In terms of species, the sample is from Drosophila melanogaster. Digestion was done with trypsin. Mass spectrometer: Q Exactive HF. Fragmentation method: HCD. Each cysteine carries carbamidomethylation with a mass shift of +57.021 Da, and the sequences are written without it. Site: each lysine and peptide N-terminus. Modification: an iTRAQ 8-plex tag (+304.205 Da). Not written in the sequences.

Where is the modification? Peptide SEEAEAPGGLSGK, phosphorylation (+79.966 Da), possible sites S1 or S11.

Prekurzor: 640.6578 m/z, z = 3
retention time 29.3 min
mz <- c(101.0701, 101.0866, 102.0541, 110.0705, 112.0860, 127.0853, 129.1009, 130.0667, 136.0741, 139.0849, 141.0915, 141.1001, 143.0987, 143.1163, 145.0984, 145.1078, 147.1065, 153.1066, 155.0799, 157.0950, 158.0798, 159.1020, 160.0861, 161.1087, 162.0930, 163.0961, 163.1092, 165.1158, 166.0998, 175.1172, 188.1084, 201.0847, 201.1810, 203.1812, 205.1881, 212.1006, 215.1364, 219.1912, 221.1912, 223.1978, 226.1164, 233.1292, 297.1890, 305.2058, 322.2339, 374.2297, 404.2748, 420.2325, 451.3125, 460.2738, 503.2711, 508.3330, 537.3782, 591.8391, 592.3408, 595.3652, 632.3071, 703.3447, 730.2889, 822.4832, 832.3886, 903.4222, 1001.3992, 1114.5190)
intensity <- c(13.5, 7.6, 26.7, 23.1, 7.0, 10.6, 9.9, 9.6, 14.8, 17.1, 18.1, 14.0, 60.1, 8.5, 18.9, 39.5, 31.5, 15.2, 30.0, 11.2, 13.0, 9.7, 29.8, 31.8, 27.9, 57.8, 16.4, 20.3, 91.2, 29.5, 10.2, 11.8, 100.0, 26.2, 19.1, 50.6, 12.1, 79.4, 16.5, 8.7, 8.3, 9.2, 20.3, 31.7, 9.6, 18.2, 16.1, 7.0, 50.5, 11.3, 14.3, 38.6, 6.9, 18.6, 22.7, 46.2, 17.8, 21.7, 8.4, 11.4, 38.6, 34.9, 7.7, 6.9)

The modification is located at S1, i.e. S[Phospho]EEAEAPGGLSGK. y7 2+ at 460.2738, y3 at 595.3652 and y6 at 822.4832: consistent with S1, not with S11.

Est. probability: 0.99
Ions assigned: 451.3125: y1, 508.3330: y2, 595.3652: y3, 822.4832: y6, 460.2738: y7 2+, 730.2889: b3, 1001.3992: b6, 374.2297: y5-H2O 2+, 503.2711: b2-H3PO4, 632.3071: b3-H3PO4, 703.3447: b4-H3PO4, 832.3886: b5-H3PO4, 903.4222: b6-H3PO4, 1114.5190: b9-H3PO4, 212.1006: PGG internal, 226.1164: APG internal, 102.0541: Imm-E